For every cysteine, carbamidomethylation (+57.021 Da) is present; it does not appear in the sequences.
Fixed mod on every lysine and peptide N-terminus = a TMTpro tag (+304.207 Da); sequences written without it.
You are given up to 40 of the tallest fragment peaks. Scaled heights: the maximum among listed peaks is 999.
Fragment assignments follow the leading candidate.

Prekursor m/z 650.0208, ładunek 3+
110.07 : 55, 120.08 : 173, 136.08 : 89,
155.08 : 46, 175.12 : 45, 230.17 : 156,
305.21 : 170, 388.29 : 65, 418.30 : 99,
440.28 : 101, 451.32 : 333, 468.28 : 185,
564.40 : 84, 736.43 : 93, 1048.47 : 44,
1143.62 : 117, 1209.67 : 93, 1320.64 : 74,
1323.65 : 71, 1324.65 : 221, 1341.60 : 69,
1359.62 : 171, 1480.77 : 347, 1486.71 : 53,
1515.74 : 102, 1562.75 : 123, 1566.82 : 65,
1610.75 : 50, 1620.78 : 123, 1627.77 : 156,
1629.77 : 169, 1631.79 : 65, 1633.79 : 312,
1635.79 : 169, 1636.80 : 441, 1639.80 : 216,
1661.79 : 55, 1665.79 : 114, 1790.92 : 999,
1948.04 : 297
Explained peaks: no ion series assigned
Assignment: unknown

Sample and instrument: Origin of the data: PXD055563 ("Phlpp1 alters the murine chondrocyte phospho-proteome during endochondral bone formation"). Derived from Mus musculus. Recorded for this sample: material: chondrocytes; extract: total protein (unenriched); fraction: 10. The proteins underwent trypsin digestion. For these measurements the instrument was Orbitrap Fusion Lumos.